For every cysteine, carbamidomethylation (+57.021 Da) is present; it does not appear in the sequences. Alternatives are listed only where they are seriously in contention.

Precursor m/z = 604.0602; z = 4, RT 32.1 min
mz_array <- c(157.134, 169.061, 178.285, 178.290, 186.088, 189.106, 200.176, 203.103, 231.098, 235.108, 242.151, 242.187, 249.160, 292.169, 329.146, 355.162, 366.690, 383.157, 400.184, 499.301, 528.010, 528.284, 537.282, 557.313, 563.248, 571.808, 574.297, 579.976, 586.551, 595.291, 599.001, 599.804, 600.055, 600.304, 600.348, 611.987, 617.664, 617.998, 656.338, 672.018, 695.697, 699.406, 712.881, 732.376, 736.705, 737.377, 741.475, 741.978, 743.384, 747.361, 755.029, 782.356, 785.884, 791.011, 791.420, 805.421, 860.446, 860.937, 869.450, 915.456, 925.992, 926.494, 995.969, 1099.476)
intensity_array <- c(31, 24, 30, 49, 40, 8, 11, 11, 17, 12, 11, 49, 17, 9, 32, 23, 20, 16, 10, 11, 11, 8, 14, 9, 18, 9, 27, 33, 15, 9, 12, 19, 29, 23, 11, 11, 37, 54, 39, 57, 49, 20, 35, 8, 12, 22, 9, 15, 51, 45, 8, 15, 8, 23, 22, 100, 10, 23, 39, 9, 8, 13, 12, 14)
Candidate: ANE(+14.02)AYLQGQLGNPKGEDQPNKK
Confidence in the match: possible
Assigned peaks: b2-NH3 at 169.061; b2 at 186.088; int. AY at 235.108; int. LQ at 242.151; b3 at 329.146; b4-NH3 at 383.157; b4 at 400.184; y15+++ at 537.282; b5 at 563.248; prec-NH3++++ at 599.804; prec-NH3++++ isotope at 600.055; prec-NH3++++ 2nd isotope at 600.304; y17+++ at 617.664; y17+++ isotope at 617.998; y12++ at 656.338; y18+++ at 672.018; y19+++ at 695.697; y13++ at 712.881; y20+++ at 743.384; y15++ at 805.421; y16-H2O++ at 860.446; y16-NH3++ at 860.937; y16++ at 869.450; y8 at 915.456; y17++ at 925.992; y17++ isotope at 926.494

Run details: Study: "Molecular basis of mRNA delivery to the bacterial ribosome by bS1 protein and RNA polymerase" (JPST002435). Taxon: Escherichia coli. Sample conditions: fraction: peptide SEC fraction 9. Digestion: trypsin. Data were collected with HCD fragmentation on Orbitrap Fusion Lumos.